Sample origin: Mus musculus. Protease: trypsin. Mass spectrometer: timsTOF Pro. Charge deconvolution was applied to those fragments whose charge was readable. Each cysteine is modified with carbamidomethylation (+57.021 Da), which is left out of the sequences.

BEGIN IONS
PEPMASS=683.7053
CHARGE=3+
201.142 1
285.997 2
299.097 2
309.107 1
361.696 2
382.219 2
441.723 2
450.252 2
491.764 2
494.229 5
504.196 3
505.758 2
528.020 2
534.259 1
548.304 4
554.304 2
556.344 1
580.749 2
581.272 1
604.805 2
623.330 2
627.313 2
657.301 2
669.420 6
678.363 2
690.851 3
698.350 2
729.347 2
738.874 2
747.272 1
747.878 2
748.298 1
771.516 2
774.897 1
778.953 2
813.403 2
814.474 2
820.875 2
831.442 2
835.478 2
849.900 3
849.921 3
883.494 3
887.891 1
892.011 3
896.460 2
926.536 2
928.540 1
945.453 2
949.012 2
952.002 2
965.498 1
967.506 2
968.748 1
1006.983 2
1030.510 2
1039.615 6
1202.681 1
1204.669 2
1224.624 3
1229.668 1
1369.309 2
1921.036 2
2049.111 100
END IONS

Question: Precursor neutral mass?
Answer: 2048.094 Da, the result of (m/z minus 1.00728) times 3.

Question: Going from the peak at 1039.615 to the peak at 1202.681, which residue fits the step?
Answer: Between the peaks lies a gap of 163.066, matching tyrosine (Y), for which the residue mass is 163.063.

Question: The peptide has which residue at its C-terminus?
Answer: The residue is lysine (K).

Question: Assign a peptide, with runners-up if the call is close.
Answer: HENLKPQYLEQLPAQLK
Reliability: almost certain

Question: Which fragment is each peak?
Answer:
556.344,y5
669.420,y6
926.536,y8
1039.615,y9
1202.681,y10
892.011,y15^2
494.229,b4
505.758,b8^2
690.851,b11^2
831.442,b14^2
952.002,b16^2
883.494,y15-17^2
738.874,b12-17^2
2049.111,precursor

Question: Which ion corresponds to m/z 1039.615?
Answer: m/z 1039.615 corresponds to y9, i.e. the last 9 residues (LEQLPAQLK), charge 1+.

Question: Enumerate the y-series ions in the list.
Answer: y5, y6, y8, y9, y10 and y15.